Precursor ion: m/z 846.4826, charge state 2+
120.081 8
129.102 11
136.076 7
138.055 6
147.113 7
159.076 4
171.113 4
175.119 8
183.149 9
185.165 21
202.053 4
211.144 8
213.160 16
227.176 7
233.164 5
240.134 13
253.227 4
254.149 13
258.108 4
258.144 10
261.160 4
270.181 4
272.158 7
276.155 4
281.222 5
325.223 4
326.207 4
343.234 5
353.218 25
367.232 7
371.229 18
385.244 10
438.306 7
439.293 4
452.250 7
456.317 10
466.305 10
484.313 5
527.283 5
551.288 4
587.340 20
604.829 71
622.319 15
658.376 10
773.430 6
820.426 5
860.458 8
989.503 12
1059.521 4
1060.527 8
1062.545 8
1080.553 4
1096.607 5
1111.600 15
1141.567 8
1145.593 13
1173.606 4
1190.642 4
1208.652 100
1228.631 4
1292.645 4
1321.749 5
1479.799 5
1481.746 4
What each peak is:
mz,ion
147.113,y1
276.155,y2
587.340,y5
658.376,y6
1111.600,y10
1208.652,y11
604.829,y11++
1479.799,y14
213.160,b2
270.181,b3
371.229,b4
484.313,b5
129.102,y1-H2O
258.144,y2-H2O
1190.642,y11-H2O
353.218,b4-H2O
466.305,b5-H2O
185.165,a2
343.234,a4
456.317,a5
159.076,GT internal
183.149,LP-CO internal
211.144,LP internal
254.149,GTL-H2O internal
272.158,GTL internal
622.319,PPDQLA internal
Peptide matches:
* LVGTLPPDQLAPTLEK [near certain]
Modified residues: none; Molecular formula: C77H130N18O24; Calculated mass: 1690.9505 Da; Precursor error: +0.1 ppm; Intensity explained: 65%; Bond coverage: 9 of 15; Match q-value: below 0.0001; Source protein: DEAD/DEAH box helicase (MXAN_4864, Q1D2V0); Location: 369-384; Species: Myxococcus xanthus

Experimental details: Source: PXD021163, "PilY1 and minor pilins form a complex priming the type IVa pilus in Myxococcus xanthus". organism=Myxococcus xanthus DK 1622. Cells lysed in 2% SLS at 95 °C, reduced (TCEP), alkylated (iodoacetamide), acetone precipitated, trypsin digested, C18 desalted; nanoLC C18 120 min gradient on Q Exactive Plus, data-dependent MS/MS, label-free quantification (iBAQ). Sample details: strain: DK1622 derivative. The peptides come from proteins digested with trypsin.